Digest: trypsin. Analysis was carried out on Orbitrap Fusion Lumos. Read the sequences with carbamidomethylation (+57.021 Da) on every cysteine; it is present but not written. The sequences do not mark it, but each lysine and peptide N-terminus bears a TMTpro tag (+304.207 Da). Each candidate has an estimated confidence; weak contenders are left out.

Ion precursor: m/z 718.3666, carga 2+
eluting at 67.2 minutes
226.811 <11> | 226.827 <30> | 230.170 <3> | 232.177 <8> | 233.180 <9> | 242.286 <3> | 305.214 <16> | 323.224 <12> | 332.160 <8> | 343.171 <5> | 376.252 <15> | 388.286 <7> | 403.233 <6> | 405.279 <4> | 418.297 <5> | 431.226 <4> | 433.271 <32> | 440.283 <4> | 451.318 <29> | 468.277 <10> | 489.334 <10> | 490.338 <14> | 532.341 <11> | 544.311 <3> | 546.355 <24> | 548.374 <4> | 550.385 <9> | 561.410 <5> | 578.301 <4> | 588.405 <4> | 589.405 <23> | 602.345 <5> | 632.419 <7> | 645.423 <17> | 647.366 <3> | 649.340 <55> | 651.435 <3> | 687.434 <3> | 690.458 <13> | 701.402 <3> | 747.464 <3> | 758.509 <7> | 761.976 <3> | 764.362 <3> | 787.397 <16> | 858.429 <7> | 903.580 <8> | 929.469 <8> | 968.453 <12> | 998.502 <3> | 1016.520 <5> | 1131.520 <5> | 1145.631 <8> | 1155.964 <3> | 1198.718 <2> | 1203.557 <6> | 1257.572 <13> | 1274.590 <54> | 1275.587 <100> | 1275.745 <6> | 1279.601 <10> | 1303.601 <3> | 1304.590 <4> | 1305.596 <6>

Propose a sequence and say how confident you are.
YGFDAAFGGAR
ID confidence: firm, 99%

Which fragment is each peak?
- y6+, 578.301
- y7+, 649.340
- y8+, 764.362
- y10+, 968.453
- b1+, 468.277
- b4+, 787.397
- b5+, 858.429
- b6+, 929.469
- y4-NH3+, 343.171
- a1+, 440.283
- whole tag, 305.214

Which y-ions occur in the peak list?
y6, y7, y8 and y10.

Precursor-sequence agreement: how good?
The theoretical value, m/z 718.3681, yields a relative error of -2.1 ppm.

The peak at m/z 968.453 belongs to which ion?
That peak, m/z 968.453, is y10+: the last 10 residues (GFDAAFGGAR), charge 1+.

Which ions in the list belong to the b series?
b1, b4, b5 and b6.